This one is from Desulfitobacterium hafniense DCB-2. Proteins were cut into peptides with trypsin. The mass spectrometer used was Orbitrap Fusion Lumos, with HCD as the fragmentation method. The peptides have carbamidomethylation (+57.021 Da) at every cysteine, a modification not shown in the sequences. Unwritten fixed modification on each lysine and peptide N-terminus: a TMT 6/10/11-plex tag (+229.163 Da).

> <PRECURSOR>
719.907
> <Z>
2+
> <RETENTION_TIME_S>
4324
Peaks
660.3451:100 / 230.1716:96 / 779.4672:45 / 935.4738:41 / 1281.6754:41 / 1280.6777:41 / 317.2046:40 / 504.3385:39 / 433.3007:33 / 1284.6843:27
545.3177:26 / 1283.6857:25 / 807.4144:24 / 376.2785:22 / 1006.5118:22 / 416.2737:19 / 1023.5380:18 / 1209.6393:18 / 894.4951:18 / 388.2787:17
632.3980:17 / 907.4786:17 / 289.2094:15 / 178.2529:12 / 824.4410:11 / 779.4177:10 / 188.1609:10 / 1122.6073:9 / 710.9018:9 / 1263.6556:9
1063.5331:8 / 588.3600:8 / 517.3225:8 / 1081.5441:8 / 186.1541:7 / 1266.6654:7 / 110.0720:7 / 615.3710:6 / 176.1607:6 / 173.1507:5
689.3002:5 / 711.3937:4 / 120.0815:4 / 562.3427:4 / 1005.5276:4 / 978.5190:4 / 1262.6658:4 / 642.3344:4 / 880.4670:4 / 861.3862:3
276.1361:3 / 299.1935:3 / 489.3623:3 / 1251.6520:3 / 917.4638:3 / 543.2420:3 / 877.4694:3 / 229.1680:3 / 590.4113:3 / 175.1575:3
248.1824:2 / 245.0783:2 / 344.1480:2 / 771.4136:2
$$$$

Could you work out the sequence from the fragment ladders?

Precursor m/z 719.907, charge 2+, neutral mass 1437.799 Da.

y ions in order from the C-terminus, measured from water plus a proton (19.018):
y1 376.2785: +357.2607 = K(+229.16)
y2 433.3007: +57.0222 = G
y3 504.3385: +71.0378 = A
y4 632.3980: +128.0595 = Q
y5 779.4672: +147.0692 = F
y6 894.4951: +115.0279 = D
y7 1023.5380: +129.0429 = E
y8 1122.6073: +99.0693 = V
Gap between the last y ion and the whole peptide (MH+): 316.20 = S with the terminal +229.16

b series | from N-terminus | start H+ (1.007):
b1 317.2046: +316.1973 = S with the terminal +229.16
b2 416.2737: +99.0691 = V
b3 545.3177: +129.0440 = E
b4 660.3451: +115.0274 = D
b5 807.4144: +147.0693 = F
b6 935.4738: +128.0594 = Q
b7 1006.5118: +71.0380 = A
b8 1063.5331: +57.0213 = G
Beyond the last b ion, up to the whole peptide (MH+, less water): 357.26 = K(+229.16)

The spectrum is assigned to SVEDFQAGK, calculated mass 1437.787 Da.

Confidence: 99%
Fragment assignments:
  376.2785 y1
  433.3007 y2
  504.3385 y3
  632.3980 y4
  779.4672 y5
  894.4951 y6
  1023.5380 y7
  1122.6073 y8
  317.2046 b1
  416.2737 b2
  545.3177 b3
  660.3451 b4
  807.4144 b5
  935.4738 b6
  1006.5118 b7
  1063.5331 b8
  615.3710 y4-NH3
  877.4694 y6-NH3
  1005.5276 y7-H2O
  642.3344 b4-H2O
  917.4638 b6-H2O
  289.2094 a1
  388.2787 a2
  517.3225 a3
  779.4177 a5
  907.4786 a6
  978.5190 a7
  710.9018 precursor-H2O 2+
  711.3937 precursor-NH3 2+
  245.0783 internal-ED
  276.1361 internal-FQ
  344.1480 internal-VED
  120.0815 immonium F
  230.1716 tag ion